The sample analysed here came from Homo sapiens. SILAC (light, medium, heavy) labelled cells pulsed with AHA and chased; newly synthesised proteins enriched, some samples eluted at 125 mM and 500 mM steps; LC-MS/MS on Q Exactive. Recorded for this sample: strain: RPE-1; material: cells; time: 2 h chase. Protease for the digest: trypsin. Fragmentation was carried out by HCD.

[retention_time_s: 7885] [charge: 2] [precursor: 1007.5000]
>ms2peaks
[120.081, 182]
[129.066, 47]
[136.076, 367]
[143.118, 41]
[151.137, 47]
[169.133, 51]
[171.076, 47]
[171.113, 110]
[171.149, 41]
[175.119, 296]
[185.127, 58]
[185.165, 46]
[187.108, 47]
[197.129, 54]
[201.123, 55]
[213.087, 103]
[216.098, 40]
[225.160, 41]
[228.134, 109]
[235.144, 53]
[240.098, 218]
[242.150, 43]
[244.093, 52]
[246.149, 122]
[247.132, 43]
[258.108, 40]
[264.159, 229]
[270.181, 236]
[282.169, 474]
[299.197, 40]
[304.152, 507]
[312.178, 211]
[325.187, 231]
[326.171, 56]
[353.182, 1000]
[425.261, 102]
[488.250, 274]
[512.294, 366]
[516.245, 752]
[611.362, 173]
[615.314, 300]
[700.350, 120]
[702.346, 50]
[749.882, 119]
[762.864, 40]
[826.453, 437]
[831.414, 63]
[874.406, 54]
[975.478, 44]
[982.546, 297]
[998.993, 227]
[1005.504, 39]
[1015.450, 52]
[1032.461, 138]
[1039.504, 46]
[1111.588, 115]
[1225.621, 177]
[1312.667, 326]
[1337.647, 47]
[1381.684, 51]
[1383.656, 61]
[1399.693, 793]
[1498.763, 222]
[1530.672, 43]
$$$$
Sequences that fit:
  (pyro)-QQLYVSSNEGVSQVSLHR (99%)
Modifications: cyclisation to pyroglutamate on the N-terminus; Precursor mass error: -3.0 ppm; Matched intensity: 72%; Bond coverage: 14 of 17; Protein match: Semaphorin-3C (SEMA3C, Q99985); Position in protein: 496-513; Neutral mass: 2012.985 Da; Order not fixed by the main ion series: Q1-Q2, G10-V11, S12-Q13
Fragment annotation: imm Y at 136.076, y1 at 175.119, internal-VS at 187.108, internal-SL at 201.123, internal-SQ at 216.098, internal-QV at 228.134, b2 at 240.098, internal-QL at 242.150, internal-NE at 244.093, y2 at 312.178, a3 at 325.187, b3 at 353.182, y3 at 425.261, a4 at 488.250, y4 at 512.294, b4 at 516.245, y5 at 611.362, b5 at 615.314, y13 2+ at 700.350, b6 at 702.346, y14 2+ at 749.882, y7 at 826.453, y15 2+ at 831.414, y9 at 982.546, precursor-NH3 2+ at 998.993, b9 at 1032.461, y10 at 1111.588, y11 at 1225.621, y12 at 1312.667, y13-H2O at 1381.684, y13 at 1399.693, y14 at 1498.763